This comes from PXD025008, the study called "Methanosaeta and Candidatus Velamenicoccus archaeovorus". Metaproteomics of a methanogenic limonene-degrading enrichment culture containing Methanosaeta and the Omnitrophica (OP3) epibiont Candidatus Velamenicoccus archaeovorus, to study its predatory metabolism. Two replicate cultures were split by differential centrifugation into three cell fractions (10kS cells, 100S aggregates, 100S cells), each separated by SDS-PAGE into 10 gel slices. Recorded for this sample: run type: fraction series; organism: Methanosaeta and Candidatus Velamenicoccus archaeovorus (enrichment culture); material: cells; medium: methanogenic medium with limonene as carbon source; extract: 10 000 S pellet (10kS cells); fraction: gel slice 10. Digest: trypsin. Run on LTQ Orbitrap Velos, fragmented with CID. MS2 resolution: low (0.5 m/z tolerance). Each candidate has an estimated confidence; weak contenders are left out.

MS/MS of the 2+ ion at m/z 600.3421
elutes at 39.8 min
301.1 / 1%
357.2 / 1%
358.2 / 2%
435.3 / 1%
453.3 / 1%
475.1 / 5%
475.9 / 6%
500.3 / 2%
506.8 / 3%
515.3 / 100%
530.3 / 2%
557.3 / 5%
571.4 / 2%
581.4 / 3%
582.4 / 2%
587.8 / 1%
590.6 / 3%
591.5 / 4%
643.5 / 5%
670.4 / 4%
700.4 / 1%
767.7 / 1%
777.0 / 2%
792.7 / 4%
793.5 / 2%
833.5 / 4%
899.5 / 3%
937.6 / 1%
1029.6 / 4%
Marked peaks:
- 500.3: y5
- 557.3: y6 +G
- 670.4: y7 +I
- 833.5: y8 +Y
- 1029.6: y10 +PV
- 515.3: y10 2+
- 530.3: b5
- 643.5: b6 +I
- 700.4: b7 +G
- 899.5: b9 +AQ
- 591.5: precursor-H2O 2+
Match: GIPVYIGAQGPK (0.99)
Formula: C56H90N14O15; Calculated monoisotopic mass: 1198.6710 Da; Mass error: -1.1 ppm; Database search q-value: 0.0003; Neutral mass: 1198.670 Da; Residues whose order the peaks leave open: G1-I2, P3-V4, A8-Q9, G10-K12